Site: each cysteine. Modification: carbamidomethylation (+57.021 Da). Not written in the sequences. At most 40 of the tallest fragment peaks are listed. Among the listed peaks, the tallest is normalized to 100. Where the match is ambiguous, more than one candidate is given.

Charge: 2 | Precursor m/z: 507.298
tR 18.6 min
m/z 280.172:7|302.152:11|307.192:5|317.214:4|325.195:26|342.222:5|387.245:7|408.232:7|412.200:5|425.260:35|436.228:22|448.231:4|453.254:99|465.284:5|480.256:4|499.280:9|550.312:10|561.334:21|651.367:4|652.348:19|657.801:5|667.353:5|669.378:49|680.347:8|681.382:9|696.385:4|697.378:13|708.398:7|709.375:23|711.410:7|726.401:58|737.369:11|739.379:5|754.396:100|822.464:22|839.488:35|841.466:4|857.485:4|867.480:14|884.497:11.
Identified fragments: 317.214 = y3 | 561.334 = y5 | 857.485 = y8 | 325.195 = b3 | 453.254 = b4 | 550.312 = b5 | 697.378 = b6 | 754.396 = b7 | 867.480 = b8 | 307.192 = b3-H2O | 436.228 = b4-NH3 | 680.347 = b6-NH3 | 737.369 = b7-NH3 | 425.260 = a4 | 669.378 = a6 | 726.401 = a7 | 839.488 = a8
Possible peptides:
  RPAQPFGLK [high, 99%]
PTMs: none | Elemental formula: C47H76N14O11 | Calculated mass: 1012.5818 Da | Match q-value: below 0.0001

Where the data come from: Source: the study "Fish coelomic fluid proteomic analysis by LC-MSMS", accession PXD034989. Proteolytic enzyme: trypsin. Acquisition instrument: timsTOF Pro.